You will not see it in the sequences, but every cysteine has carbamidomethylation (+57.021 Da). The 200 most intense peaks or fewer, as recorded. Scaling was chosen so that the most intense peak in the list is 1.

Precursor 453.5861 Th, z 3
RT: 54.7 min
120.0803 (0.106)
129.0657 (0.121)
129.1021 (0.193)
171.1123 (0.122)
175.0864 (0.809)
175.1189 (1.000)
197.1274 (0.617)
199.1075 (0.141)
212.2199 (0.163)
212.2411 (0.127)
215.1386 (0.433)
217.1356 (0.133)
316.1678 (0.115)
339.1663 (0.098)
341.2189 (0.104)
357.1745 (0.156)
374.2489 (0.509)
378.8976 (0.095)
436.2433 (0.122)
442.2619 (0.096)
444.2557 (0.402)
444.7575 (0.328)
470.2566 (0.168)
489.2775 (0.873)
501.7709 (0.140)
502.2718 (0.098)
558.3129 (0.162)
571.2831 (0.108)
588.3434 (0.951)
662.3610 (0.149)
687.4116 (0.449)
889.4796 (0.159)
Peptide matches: {"LVAGEKVWETAR": "65%", "ELLDQRIESVR via the M+1 peak": "20%", "anything else": "15%"}
Precursor neutral mass: 1357.736 Da
Peak identities, taking the likeliest candidate:
175.1189 → y1
341.2189 → b4
436.2433 → y7-H2O^2+
442.2619 → b8^2+
470.2566 → b5
889.4796 → y7

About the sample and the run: Species sampled: Microbacterium sp. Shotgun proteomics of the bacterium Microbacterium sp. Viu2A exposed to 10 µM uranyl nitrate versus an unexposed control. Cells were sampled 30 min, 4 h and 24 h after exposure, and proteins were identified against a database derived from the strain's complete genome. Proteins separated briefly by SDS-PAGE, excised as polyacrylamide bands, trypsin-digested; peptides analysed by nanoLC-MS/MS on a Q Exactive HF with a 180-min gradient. Sample conditions: strain: Viu2A. enzyme=trypsin. Tandem mass spectra were obtained on Q Exactive HF.